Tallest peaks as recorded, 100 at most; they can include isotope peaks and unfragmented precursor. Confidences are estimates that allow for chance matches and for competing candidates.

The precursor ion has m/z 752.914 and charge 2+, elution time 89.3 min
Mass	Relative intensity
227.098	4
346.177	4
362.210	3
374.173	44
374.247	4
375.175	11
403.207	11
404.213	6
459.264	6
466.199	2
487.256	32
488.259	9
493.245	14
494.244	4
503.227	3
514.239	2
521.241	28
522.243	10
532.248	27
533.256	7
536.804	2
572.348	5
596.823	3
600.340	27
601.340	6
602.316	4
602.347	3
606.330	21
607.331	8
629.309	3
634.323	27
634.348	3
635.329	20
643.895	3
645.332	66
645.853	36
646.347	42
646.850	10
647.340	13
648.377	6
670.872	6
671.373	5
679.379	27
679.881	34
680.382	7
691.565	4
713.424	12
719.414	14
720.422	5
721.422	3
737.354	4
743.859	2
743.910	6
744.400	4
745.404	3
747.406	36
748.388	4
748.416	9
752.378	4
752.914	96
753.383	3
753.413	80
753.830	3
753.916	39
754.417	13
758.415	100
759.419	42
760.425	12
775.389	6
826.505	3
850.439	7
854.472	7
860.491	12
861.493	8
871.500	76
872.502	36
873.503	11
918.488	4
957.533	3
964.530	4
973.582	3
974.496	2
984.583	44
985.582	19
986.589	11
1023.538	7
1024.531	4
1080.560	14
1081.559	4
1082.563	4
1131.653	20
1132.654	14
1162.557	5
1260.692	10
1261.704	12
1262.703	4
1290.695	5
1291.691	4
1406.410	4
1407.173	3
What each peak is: no ion series assigned
Ranking: no reliable match

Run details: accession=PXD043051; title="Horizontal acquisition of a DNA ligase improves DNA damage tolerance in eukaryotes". Sample: Adineta vaga. Recorded for this sample: material: whole animal soluble protein extract. Proteins were subjected to digestion with trypsin. Mass spectrometer used: timsTOF Pro.